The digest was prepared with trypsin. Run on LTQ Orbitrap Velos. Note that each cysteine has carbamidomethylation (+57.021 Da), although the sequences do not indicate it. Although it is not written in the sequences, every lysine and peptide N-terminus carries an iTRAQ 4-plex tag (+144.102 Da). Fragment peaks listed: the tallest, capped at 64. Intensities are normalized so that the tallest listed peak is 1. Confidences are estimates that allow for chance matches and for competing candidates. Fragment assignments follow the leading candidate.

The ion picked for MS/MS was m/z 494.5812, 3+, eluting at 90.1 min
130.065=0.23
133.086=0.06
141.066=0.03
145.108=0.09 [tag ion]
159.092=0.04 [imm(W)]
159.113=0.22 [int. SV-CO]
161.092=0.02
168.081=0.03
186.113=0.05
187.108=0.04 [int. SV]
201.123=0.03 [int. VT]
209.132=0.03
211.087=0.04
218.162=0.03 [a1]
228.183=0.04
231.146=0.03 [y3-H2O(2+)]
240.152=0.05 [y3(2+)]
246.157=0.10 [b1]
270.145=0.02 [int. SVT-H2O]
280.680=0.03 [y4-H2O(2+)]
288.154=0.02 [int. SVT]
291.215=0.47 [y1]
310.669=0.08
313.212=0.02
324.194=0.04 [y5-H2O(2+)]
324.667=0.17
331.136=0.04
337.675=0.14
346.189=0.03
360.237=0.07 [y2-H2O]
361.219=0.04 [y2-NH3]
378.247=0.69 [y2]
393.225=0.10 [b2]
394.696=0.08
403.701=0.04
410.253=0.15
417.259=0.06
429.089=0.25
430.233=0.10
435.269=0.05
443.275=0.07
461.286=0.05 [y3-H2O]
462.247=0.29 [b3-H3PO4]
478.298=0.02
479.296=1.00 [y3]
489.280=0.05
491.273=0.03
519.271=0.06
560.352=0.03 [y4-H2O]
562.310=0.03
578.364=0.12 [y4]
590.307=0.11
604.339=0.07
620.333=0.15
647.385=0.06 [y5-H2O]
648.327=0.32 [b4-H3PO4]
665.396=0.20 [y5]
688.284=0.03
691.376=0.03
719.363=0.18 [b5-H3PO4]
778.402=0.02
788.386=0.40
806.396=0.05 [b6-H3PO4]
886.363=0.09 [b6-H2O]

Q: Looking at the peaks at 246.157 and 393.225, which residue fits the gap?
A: Spacing 147.068 -> phenylalanine (F), residue mass 147.068.

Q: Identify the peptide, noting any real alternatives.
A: TFS(+79.97)WASVTSK
Match confidence: almost certain
Also possible: -

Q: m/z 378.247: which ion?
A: Ion: y2. m/z: 378.247. Corresponds to the last 2 residues (SK), charge 1+.

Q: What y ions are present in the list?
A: y1, y2, y3, y4 and y5.